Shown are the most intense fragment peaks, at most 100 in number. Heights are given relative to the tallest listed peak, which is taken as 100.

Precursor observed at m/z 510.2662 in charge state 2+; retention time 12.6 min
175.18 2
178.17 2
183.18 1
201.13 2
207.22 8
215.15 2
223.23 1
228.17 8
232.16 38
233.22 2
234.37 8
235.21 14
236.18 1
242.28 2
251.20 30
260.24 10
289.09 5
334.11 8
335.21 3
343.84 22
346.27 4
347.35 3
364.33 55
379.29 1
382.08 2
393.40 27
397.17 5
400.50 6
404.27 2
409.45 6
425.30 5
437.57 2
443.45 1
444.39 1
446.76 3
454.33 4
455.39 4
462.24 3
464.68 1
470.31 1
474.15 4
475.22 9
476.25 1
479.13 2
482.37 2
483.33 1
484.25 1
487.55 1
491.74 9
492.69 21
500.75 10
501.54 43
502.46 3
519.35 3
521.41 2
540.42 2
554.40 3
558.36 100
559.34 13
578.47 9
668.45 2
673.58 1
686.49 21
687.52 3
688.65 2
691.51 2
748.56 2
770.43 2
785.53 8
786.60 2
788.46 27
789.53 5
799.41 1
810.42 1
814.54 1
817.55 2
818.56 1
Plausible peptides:
* AYVKGPGN(+0.98)GR: near certain, 99%
Modifications: deamidation on N8; Theoretical neutral mass: 1018.5196 Da; Precursor error: -1.7 ppm; Intensity explained: 62%; Backbone bonds with an ion: 5 of 9; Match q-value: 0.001; Protein's organism: Bacteroides thetaiotaomicron; Neutral mass: 1018.518 Da
Peak labels: [(232.16, "y2"), (558.36, "y6"), (686.49, "y7"), (343.84, "y7^2"), (785.53, "y8"), (393.40, "y8^2"), (235.21, "b2"), (334.11, "b3"), (462.24, "b4"), (519.35, "b5"), (260.24, "b5^2"), (788.46, "b8"), (215.15, "y2-NH3"), (207.22, "a2"), (817.55, "a9"), (251.20, "y5^2 or b5-H2O^2"), (501.54, "prec-H2O^2"), (559.34, "y6 13C"), (687.52, "y7 13C"), (786.60, "y8 13C"), (789.53, "b8 13C")]

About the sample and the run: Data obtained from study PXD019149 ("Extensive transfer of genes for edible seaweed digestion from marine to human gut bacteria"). The sample originates from Bacteroides thetaiotaomicron. Conditions of this sample: strain: 3731. Protein digestion was performed with trypsin. Instrument and fragmentation method: LTQ Orbitrap Classic, CID. MS2 resolution: low (0.5 m/z tolerance).